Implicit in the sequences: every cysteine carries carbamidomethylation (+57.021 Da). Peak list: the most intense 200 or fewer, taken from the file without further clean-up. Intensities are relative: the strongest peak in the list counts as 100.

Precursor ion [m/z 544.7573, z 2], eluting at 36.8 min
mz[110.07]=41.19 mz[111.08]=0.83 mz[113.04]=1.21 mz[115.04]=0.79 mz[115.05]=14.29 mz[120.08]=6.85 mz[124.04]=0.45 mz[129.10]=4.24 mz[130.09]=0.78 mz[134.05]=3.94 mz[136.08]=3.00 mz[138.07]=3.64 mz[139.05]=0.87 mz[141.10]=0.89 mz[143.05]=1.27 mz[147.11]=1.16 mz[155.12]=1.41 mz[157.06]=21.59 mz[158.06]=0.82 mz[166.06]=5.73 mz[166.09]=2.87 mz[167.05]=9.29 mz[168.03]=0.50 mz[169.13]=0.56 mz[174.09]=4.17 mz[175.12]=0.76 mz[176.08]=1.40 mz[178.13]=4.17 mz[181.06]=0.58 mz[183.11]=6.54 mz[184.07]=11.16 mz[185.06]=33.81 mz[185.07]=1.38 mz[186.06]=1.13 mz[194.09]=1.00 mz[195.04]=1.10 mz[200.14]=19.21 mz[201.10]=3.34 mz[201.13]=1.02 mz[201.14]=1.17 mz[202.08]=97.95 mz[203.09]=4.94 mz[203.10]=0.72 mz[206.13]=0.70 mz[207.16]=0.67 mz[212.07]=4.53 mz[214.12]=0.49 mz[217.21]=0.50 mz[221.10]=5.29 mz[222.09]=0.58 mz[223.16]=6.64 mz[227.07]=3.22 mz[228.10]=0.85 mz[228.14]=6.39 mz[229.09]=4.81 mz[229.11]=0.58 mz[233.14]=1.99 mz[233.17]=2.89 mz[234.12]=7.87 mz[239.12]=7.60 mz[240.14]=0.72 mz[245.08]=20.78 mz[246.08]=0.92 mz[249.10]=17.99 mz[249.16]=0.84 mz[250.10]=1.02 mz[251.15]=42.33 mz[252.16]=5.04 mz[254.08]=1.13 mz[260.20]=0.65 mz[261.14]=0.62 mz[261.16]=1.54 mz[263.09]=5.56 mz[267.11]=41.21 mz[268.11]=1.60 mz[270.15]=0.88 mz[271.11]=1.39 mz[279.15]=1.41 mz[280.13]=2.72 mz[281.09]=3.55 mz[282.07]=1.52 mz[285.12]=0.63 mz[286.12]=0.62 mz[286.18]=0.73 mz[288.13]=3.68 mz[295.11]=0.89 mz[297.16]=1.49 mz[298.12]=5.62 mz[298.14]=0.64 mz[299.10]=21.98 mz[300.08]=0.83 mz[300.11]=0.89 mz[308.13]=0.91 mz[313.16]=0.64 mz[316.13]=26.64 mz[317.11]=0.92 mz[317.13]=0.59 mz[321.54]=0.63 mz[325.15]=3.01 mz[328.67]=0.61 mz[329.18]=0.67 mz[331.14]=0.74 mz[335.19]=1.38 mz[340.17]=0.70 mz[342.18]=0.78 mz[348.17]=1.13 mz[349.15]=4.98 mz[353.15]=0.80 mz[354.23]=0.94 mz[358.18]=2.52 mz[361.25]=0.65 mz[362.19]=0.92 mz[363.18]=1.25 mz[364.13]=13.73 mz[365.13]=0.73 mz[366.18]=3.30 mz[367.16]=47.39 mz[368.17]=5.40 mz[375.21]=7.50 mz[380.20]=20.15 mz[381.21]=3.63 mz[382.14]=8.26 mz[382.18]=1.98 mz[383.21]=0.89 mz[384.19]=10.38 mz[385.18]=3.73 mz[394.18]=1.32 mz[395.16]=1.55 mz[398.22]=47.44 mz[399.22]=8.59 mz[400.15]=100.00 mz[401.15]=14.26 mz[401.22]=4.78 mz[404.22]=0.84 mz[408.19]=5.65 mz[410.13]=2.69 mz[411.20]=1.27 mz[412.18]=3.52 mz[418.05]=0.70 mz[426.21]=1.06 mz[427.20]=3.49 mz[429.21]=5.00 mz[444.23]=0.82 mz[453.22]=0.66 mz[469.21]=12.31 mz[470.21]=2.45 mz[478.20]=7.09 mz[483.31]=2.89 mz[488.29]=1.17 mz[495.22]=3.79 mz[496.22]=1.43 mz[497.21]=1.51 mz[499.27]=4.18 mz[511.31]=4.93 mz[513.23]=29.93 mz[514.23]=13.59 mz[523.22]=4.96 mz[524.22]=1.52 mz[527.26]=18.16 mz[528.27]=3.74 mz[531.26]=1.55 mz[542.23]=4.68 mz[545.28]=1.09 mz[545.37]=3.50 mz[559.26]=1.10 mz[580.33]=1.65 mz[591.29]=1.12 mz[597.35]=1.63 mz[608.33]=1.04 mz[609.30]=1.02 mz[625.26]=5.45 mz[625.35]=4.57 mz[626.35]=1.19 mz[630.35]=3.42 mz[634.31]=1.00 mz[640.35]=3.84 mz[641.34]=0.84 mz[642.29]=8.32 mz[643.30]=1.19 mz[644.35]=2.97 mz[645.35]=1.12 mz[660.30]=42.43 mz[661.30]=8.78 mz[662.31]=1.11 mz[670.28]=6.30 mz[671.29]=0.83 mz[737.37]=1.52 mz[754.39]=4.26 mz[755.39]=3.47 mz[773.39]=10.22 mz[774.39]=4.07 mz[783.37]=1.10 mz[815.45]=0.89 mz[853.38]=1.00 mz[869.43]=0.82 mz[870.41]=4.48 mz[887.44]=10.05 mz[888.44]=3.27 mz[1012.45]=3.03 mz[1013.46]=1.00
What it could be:
1. SNNIFLHED | 99%
Mods: none | Mass error: +6.1 ppm | Explained intensity: 66% | Neutral mass: 1087.500 Da | Order taken from the database: S1-N2
Ion assignments: 134.05 (y_1), 263.09 (y_2), 400.15 (y_3), 513.23 (y_4), 660.30 (y_5), 773.39 (y_6), 887.44 (y_7), 202.08 (b_2), 316.13 (b_3), 429.21 (b_4), 245.08 (y_2-H2O), 382.14 (y_3-H2O), 495.22 (y_4-H2O), 642.29 (y_5-H2O), 869.43 (y_7-H2O), 870.41 (y_7-NH3), 184.07 (b_2-H2O), 185.06 (b_2-NH3), 298.12 (b_3-H2O), 299.10 (b_3-NH3), 411.20 (b_4-H2O), 412.18 (b_4-NH3), 559.26 (b_5-NH3), 174.09 (a_2), 288.13 (a_3), 401.22 (a_4), 200.14 (internal NI-CO), 201.10 (internal NN-CO), 223.16 (internal LH-CO), 228.14 (internal NI), 229.09 (internal NN), 233.17 (internal IF-CO), 239.12 (internal HE-CO), 249.10 (internal HE-H2O), 251.15 (internal LH), 261.16 (internal IF), 267.11 (internal HE), 342.18 (internal NNI), 375.21 (internal NIF), 398.22 (internal FLH), 488.29 (internal NIFL), 511.31 (internal IFLH), 527.26 (internal FLHE), 110.07 (imm(H)), 120.08 (imm(F)), 111.08 (imm(H) isotope), 186.06 (b_2-NH3 isotope), 201.14 (internal NI-CO isotope), 203.09 (b_2 isotope), 246.08 (y_2-H2O isotope), 250.10 (internal HE-H2O isotope), 252.16 (internal LH isotope), 268.11 (internal HE isotope), 317.13 (b_3 isotope), 399.22 (internal FLH isotope), 401.15 (y_3 isotope), 496.22 (y_4-H2O isotope), 528.27 (internal FLHE isotope), 643.30 (y_5-H2O isotope), 661.30 (y_5 isotope), 662.31 (y_5 2nd isotope), 774.39 (y_6 isotope), 888.44 (y_7 isotope)

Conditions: This sample is of Homo sapiens origin. For these spectra the fragmentation method was HCD.